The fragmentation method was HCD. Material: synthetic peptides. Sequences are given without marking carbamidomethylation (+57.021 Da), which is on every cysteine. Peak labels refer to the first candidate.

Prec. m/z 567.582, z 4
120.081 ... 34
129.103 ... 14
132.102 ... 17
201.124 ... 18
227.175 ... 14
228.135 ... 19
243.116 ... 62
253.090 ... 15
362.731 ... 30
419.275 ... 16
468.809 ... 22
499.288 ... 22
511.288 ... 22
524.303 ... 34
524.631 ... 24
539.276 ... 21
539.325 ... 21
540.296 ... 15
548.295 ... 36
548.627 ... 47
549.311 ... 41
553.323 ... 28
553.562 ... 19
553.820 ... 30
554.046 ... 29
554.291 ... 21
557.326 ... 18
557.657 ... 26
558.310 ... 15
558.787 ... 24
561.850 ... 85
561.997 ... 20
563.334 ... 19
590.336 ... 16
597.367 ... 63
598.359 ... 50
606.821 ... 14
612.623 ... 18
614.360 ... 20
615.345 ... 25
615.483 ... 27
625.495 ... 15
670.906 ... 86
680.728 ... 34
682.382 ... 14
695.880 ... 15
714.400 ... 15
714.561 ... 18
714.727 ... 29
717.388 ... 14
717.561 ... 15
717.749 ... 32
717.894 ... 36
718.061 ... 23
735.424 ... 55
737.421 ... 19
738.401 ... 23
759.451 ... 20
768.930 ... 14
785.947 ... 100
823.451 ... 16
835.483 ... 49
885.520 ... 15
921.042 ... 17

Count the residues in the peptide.
It contains 21 residues.

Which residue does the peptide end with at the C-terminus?
R (arginine).

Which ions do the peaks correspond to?
362.731 y6++
419.275 y7++
468.809 y8++
561.850 y9++
597.367 y10++
670.906 y11++
735.424 y12++
785.947 y13++
524.303 y13+++
835.483 y14++
557.326 y14+++
680.728 y18+++
228.135 b3+
499.288 b6+
598.359 b7+
201.124 int SL
120.081 immonium F
557.657 y14+++ 13C

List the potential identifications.
AGVSLAVVTEFAWVLAPRPKR (0.99)

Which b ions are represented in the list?
b3, b6 and b7.

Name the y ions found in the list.
y6, y7, y8, y9, y10, y11, y12, y13, y14 and y18.

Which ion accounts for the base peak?
m/z 785.947 is due to y13++, that is, the last 13 residues (TEFAWVLAPRPKR), charge 2+.